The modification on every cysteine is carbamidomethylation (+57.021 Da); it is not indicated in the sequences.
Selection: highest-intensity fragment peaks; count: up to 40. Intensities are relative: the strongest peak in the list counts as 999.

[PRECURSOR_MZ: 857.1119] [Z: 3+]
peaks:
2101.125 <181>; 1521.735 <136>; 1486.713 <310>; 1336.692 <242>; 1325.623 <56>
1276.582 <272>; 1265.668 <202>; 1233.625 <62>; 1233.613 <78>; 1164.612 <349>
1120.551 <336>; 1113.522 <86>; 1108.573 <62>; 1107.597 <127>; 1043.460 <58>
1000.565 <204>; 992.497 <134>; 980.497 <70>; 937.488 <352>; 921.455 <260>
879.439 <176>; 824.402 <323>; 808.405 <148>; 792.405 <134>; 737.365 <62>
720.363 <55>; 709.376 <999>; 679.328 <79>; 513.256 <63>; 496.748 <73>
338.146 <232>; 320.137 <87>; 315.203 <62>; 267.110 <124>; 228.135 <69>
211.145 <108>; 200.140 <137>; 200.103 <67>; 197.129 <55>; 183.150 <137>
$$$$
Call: EHAMPLLEAQLATGGIIDPVNSHR, 0.98
Chemical formula: C111H181N33O35S | Calculated mass: 2568.3119 Da | Precursor mass error: +0.8 ppm | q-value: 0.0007 | Species: Danio rerio | Order not fixed by the main ion series: E1-H2, P5-L6, G15-I16, P19-V20, N21-R24
Fragment ions: 183.150: int PL-CO, 197.129: int PV, 200.103: int AQ, 211.145: int PL, 228.135: int GGI, 267.110: b2, 320.137: b3-H2O, 338.146: b3, 496.748: b9 2+, 513.256: y4, 679.328: b6, 709.376: y6, 792.405: b7, 808.405: b16-NH3 2+, 824.402: y7, 921.455: b8, 937.488: y8, 992.497: b9, 1107.597: y10, 1120.551: b10, 1164.612: y11, 1233.625: b11, 1265.668: y12, 1336.692: y13, 2101.125: y20

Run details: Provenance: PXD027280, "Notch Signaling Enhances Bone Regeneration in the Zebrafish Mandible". organism=Danio rerio. Sample conditions: material: regenerating mandible tissue. Protease used: trypsin. Instrument | Q Exactive HF. Multiply charged fragments may be listed at their singly charged m/z, since the data were charge-deconvoluted.